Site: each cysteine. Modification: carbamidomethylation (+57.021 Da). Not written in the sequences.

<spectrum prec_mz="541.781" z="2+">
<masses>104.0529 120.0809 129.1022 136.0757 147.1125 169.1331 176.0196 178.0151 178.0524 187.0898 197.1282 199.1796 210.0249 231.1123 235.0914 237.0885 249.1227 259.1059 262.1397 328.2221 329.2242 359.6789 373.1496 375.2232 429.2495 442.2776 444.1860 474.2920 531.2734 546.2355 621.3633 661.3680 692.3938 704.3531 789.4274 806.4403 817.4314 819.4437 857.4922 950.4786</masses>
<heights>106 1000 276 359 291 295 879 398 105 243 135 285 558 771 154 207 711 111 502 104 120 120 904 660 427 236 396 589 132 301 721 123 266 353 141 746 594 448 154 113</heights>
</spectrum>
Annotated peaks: [(120.0809, "F immonium"), (129.1022, "y1-H2O"), (147.1125, "y1"), (249.1227, "a2"), (259.1059, "b2-H2O"), (262.1397, "y2"), (373.1496, "b3-H2O"), (375.2232, "y3"), (444.1860, "b4-H2O"), (474.2920, "y4"), (621.3633, "y5"), (692.3938, "y6"), (806.4403, "y7")]
Matches: {"EFNAFVLDK": "99%"}
PTMs: none
Elemental formula: C51H75N11O15
Backbone bonds with an ion: 7 of 8
Organism: Homo sapiens
Precursor neutral mass: 1081.547 Da
Residues the ladder does not order: E1-F2

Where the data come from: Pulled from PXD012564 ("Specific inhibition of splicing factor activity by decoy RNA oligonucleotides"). The sample originates from Homo sapiens. Proteolytic enzyme: trypsin. Tandem mass spectra were obtained on Q Exactive. The peak lists were processed by MaxQuant, which moves fragments of known charge to their 1+ m/z.